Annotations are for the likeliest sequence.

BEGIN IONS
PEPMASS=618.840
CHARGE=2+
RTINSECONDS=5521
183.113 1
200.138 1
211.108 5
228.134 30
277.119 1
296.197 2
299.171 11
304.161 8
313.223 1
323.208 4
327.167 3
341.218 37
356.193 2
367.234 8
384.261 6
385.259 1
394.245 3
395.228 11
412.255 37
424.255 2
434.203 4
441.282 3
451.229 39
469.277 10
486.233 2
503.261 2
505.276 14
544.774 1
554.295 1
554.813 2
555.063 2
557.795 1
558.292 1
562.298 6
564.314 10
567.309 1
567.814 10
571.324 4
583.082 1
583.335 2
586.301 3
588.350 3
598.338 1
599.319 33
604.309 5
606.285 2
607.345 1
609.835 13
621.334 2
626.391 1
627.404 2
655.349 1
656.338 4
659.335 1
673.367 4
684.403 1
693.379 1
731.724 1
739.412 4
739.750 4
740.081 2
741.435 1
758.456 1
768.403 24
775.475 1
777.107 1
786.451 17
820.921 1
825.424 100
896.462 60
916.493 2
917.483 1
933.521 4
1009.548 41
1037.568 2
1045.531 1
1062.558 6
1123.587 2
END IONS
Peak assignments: a2 = 200.138, b2-NH3 = 211.108, b2 = 228.134, int(FE) = 277.119, int(NLA) = 299.171, y2 = 304.161, a3 = 313.223, b3-H2O = 323.208, b3 = 341.218, int(NLAG) = 356.193, a4 = 384.261, b4-H2O = 394.245, b4-NH3 = 395.228, b4 = 412.255, y3-NH3 = 434.203, a5 = 441.282, y3 = 451.229, b5 = 469.277, y9++ = 505.276, y10++ = 562.298, y4 = 564.314, b6-H2O = 598.338, b6-NH3 = 599.319, y5-NH3 = 604.309, precursor-H2O++ = 609.835, y5 = 621.334, b7-NH3 = 656.338, b7 = 673.367, a8 = 758.456, y6 = 768.403, b8 = 786.451, y7 = 825.424, y8 = 896.462, b9-NH3 = 916.493, b9 = 933.521, y9 = 1009.548, b10-NH3 = 1045.531, b10 = 1062.558, y10 = 1123.587
Candidates, best first:
- INLAGFGIFER | 99%
Modified residues: none | Formula: C58H89N15O15 | Theoretical neutral mass: 1235.6663 Da | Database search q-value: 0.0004 | Observed mass: 1235.665 Da

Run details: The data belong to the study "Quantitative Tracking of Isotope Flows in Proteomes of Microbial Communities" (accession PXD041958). Sample conditions: organism: acid mine drainage microbial community; material: biofilm; time: time point 0; setting: laboratory bioreactor, 40 °C, aerobic. Proteins were subjected to digestion with trypsin. The instrument was LTQ Orbitrap Velos, and the fragmentation method was CID.